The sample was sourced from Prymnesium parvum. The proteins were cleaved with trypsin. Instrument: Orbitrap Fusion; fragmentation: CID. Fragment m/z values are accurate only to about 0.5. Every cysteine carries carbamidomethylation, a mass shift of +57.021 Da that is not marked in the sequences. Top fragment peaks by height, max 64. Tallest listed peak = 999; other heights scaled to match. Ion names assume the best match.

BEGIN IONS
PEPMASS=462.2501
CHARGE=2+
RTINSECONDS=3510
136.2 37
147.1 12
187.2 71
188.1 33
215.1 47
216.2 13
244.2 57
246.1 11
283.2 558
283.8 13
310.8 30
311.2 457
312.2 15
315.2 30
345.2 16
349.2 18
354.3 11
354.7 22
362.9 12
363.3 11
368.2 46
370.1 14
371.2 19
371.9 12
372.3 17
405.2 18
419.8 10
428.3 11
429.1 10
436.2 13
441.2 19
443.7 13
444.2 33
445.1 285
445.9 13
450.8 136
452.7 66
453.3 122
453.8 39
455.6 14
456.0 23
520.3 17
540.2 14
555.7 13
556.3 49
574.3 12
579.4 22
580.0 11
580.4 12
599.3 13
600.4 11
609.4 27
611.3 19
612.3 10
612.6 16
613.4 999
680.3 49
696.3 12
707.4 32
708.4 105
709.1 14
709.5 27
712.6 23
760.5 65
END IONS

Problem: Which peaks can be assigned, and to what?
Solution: y2 at 244.2, a2 at 283.2, b2 at 311.2, y3 at 315.2, b3 at 368.2, precursor-H2O^2+ at 453.3, y6 at 556.3, b6 at 609.4, y7 at 613.4, b7 at 680.3, y8 at 760.5

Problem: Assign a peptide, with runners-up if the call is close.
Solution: YFGGALAPK - 99%

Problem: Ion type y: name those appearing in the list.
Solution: y2, y3, y6, y7 and y8.

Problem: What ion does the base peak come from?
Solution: At m/z 613.4 the ion is y7, which denotes the last 7 residues (GGALAPK), charge 1+.

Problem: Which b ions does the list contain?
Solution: b2, b3, b6 and b7.

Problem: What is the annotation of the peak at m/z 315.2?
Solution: m/z 315.2 represents y3, namely the last 3 residues (APK), charge 1+.